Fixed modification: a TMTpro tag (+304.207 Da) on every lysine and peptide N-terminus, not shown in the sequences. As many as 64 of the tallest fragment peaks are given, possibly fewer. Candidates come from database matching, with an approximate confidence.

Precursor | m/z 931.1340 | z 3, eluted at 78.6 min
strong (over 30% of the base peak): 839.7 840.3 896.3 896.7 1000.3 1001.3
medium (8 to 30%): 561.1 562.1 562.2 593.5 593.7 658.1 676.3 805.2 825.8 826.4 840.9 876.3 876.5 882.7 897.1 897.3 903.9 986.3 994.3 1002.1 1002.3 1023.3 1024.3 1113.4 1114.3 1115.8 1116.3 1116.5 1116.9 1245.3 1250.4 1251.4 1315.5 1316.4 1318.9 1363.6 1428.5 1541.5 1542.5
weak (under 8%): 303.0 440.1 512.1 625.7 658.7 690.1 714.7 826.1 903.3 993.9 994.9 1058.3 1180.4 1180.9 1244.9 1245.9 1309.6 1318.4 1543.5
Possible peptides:
* EQQN(+0.98)AFYEILHLPNLN(+0.98)EEQR (prob. 85%)
* EQQ(+0.98)NAFYEILHLPNLN(+0.98)EEQR (prob. 10%)
Calculated monoisotopic mass: 2790.3785 Da
Explained intensity: 61%
Bonds covered: 15 of 19
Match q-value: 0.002
Protein: Immunoglobulin G-binding protein A (spa, P38507)
Residues: 219-238
Protein's organism: Staphylococcus aureus
Observed mass: 2790.380 Da
Order taken from the database: E1-Q3, N14-L15, Q19-R20
Identified fragments (top candidate): 303.0 -> y2 | 561.1 -> y4 | 903.3 -> y7 | 1000.3 -> y8 | 1113.4 -> y9 | 1250.4 -> y10 | 625.7 -> y10^2 | 1363.6 -> y11 | 994.3 -> y16^2 | 690.1 -> b3 | 805.2 -> b4 | 876.3 -> b5 | 1023.3 -> b6 | 512.1 -> b6^2 | 593.7 -> b7^2 | 1315.5 -> b8 | 1428.5 -> b9 | 714.7 -> b9^2 | 1541.5 -> b10 | 839.7 -> b11^2 | 896.7 -> b12^2 | 1058.3 -> b15^2 | 1116.3 -> b16^2 | 1180.4 -> b17^2 | 1245.3 -> b18^2 | 658.1 -> y5-18 or b8^2 | 1001.3 -> y8 iso1 | 1024.3 -> b6 iso1 | 1114.3 -> y9 iso1 | 1251.4 -> y10 iso1 | 1542.5 -> b10 iso1

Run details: Biological source: Homo sapiens. Cleaved with trypsin. Acquired on Orbitrap Fusion Lumos with CID. Fragments were measured at unit resolution, so match them within 0.5 m/z.